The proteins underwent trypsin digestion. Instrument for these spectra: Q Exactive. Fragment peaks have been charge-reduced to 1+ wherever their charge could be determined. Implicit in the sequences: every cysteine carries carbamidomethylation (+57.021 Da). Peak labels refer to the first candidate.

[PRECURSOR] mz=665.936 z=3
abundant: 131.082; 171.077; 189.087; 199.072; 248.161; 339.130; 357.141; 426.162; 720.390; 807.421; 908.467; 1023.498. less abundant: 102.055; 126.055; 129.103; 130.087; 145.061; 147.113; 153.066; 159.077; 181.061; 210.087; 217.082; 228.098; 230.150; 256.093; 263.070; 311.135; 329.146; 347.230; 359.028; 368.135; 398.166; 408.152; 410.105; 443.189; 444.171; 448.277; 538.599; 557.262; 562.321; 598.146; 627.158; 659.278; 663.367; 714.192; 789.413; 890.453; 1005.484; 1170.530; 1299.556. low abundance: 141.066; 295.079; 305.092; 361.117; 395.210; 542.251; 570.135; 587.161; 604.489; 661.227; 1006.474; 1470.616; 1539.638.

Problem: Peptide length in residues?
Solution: 19 amino acid residues.

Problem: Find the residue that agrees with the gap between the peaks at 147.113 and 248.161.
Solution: The gap amounts to 101.048; the matching residue is threonine (T) at residue mass 101.048.

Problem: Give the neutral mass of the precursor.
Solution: Neutral mass: 1994.786 Da; formula: (m/z − 1.00728) × 3.

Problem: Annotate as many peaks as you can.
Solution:
- y1, 147.113
- y2, 248.161
- y3, 347.230
- y4, 448.277
- y5, 562.321
- y6, 663.367
- y7, 720.390
- y8, 807.421
- y9, 908.467
- y10, 1023.498
- y11, 1170.530
- b2, 217.082
- y1-H2O, 129.103
- y1-NH3, 130.087
- y2-H2O, 230.150
- y8-H2O, 789.413
- y8-H2O²⁺, 395.210
- y9-H2O, 890.453
- y10-H2O, 1005.484
- y10-NH3, 1006.474
- y12-H2O, 1299.556
- y14-CH4SO, 1470.616
- b2-H2O, 199.072
- b3-H2O, 256.093
- b4-H2O, 357.141
- b5-H2O, 444.171
- b7-H2O, 661.227
- a1, 102.055
- a2, 189.087
- int GT-CO, 131.082
- int GT-H2O, 141.066
- int SG, 145.061
- int GT, 159.077
- int M[Oxidation]D, 263.070
- int M[Oxidation]M[Oxidation], 295.079
- int SGC, 305.092
- int M[Oxidation]M[Oxidation]D, 410.105
- int CM[Oxidation]M[Oxidation]D, 570.135

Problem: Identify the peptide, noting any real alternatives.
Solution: ESGTSGCM[Oxidation]M[Oxidation]DTSGTNTVTK (99%)

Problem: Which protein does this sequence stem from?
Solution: Variant surface glycoprotein MITAT 1.2 (P26332), residues 143 to 161.